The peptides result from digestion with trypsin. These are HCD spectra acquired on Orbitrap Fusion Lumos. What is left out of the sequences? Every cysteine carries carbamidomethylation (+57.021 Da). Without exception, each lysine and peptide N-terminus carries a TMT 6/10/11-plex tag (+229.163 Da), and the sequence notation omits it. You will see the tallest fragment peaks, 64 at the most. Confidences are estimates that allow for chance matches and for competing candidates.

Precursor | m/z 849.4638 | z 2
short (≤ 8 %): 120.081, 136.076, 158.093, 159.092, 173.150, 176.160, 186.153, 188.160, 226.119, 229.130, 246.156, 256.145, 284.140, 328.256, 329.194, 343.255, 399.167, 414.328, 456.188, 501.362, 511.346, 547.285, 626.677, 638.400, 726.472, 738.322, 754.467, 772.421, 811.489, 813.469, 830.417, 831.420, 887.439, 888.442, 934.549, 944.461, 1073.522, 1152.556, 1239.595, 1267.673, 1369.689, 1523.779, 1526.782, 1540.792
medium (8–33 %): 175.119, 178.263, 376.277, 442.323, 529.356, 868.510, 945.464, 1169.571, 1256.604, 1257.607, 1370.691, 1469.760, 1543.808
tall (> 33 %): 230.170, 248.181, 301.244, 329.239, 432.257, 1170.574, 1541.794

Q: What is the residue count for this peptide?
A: It contains 14 residues.

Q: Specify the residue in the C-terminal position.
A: R = arginine.

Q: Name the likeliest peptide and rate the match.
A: {"VLSPQGGPWDSVAR": "99%"}

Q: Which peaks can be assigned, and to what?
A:
m/z 230.17: whole tag
m/z 432.26: y4
m/z 329.24: b1
m/z 301.24: a1
m/z 442.32: b2
m/z 529.36: b3
m/z 175.12: y1
m/z 1169.57: y11
m/z 868.51: b7
m/z 1256.60: y12
m/z 399.17: int. PWD
m/z 1369.69: y13
m/z 229.13: y2-NH3
m/z 944.46: y9
m/z 754.47: b5
m/z 501.36: a3
m/z 226.12: int. PQ
m/z 414.33: a2
m/z 811.49: b6
m/z 158.09: y1-NH3
m/z 511.35: b3-H2O
m/z 256.15: int. PW-CO
m/z 1152.56: y11-NH3
m/z 830.42: y7
m/z 887.44: y8
m/z 726.47: a5
m/z 159.09: Imm-W
m/z 284.14: int. PW
m/z 547.29: y5
m/z 246.16: y2
m/z 456.19: int. GPWD

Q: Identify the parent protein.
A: Advanced glycosylation end product-specific receptor (Ager, A0A098KXA7), residues 64 to 77; the same sequence is also encoded elsewhere (other genes: 4).